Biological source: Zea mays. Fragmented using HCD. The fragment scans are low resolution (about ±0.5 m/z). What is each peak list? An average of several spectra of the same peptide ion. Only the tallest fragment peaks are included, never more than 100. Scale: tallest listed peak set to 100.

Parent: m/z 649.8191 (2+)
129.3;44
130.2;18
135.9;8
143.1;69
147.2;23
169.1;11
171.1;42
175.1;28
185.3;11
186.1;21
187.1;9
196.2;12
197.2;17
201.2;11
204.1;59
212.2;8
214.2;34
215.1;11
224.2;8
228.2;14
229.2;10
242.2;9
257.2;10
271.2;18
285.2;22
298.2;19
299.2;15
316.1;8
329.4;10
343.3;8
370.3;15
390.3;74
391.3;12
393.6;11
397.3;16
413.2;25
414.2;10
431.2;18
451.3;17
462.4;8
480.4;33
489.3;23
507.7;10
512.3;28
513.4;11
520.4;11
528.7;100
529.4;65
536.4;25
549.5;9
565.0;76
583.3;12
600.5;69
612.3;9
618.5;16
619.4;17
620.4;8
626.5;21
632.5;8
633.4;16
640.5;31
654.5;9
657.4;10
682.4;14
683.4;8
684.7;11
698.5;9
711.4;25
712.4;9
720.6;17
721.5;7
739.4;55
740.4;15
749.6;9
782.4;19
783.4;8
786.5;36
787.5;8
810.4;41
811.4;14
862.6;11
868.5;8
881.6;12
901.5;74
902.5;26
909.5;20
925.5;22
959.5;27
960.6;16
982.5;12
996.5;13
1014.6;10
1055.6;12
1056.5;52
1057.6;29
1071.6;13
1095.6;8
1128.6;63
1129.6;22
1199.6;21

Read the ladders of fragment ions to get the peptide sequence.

With a charge of 2+, the precursor at m/z 649.8191 amounts to 1297.624 Da as a neutral molecule.

y ions, from the C-terminus, starting at water plus a proton (19.018):
y1 147.2: +128.2 = K/Q
y2 204.1: +56.9 = G
y3 390.3: +186.2 = W
y4 489.3: +99.0 = V
y5 626.5: +137.2 = H
y(n) 786.5: +160.0 = a gap, perhaps C + G
y(n) 901.5: +115.0 = D
y(n) 1014.6: +113.1 = L/I
y(n) 1071.6: +57.0 = G
y(n) 1128.6: +57.0 = G
y(n) 1199.6: +71.0 = A
From the end of the y ladder to the whole peptide (MH+): 99.0 = V

b ions read from the N-terminal end; the starting point is a proton (1.007):
b2 171.1: +170.1 = a gap, perhaps A + V, or G + L/I
b3 228.2: +57.1 = G
b4 285.2: +57.0 = G
b(n) 810.4: +525.2 = an unread stretch
b(n) 909.5: +99.1 = V
b(n) 1095.6: +186.1 = W
From the last b ion to the whole peptide (MH+ - H2O): 185.0 = a gap, perhaps A + N, or G + K/Q

What the steps support is VAGGLD<160.0>HVWG(K/Q); they leave the rest open. Read L as L or I.

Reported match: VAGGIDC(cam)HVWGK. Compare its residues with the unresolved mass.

160.0: C(cam), 160.031 by calculation
The whole peptide comes to 1297.624 Da, against 1297.624 measured.

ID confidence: 0.99
Assignments:
147.2  y1 +K
204.1  y2 +G
390.3  y3 +W
489.3  y4 +V
626.5  y5 +H
786.5  y6 +C(cam)
901.5  y7 +D
451.3  y7(2+)
1014.6  y8 +I
1071.6  y9 +G
536.4  y9(2+)
1128.6  y10 +G
565.0  y10(2+)
1199.6  y11 +A
600.5  y11(2+)
171.1  b2 +VA
228.2  b3 +G
285.2  b4 +G
810.4  b8
909.5  b9 +V
1095.6  b10 +W
186.1  y2-18
996.5  y8-18
143.1  a2
257.2  a4
370.3  a5
640.5  p-18(2+)
391.3  y3 isotope
787.5  y6 isotope
811.4  b8 isotope
902.5  y7 isotope
1129.6  y10 isotope